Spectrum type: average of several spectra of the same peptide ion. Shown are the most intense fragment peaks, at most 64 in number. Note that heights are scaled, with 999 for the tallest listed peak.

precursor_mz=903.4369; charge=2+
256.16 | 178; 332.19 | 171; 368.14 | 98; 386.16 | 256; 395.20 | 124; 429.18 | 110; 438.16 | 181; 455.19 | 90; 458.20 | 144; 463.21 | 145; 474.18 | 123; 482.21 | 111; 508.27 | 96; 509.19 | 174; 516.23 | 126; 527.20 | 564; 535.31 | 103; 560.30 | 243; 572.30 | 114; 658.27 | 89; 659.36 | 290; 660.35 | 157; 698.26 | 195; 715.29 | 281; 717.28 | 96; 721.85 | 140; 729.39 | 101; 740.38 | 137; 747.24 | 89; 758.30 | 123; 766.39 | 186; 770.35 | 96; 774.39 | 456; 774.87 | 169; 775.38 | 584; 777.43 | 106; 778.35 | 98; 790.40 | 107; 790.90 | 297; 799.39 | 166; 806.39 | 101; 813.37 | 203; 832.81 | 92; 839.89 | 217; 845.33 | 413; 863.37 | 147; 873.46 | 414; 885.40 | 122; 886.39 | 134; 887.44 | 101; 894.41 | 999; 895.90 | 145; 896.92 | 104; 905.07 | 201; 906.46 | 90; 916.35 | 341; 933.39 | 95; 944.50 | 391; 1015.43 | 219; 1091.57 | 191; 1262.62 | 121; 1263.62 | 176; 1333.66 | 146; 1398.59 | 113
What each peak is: parent-H2O^2+ at 894.41; b5-NH3 at 527.20; y7 at 774.39; y8 at 873.46; b8-NH3 at 845.33; y9 at 944.50; b9-NH3 at 916.35; y6 at 659.36; b7 at 715.29; b3 at 386.16; y5 at 560.30; b10-NH3 at 1015.43; b7-NH3 at 698.26; y10 at 1091.57; y12 iso1 at 1263.62; y3 at 332.19; y15^2+ at 774.87; y13 at 1333.66; y12 at 1262.62; b3-H2O at 368.14; b9 at 933.39; b4-H2O at 455.19
Ranking:
1. QEQSAGNFAVDVDLNAK: almost certain
PTMs: none
Monoisotopic mass: 1804.8592 Da
Residues whose order the peaks leave open: Q1-E2, G6-N7, D13-L14, N15-K17

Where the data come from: The sample under study is from Zea mays. Fragmentation was carried out by CID.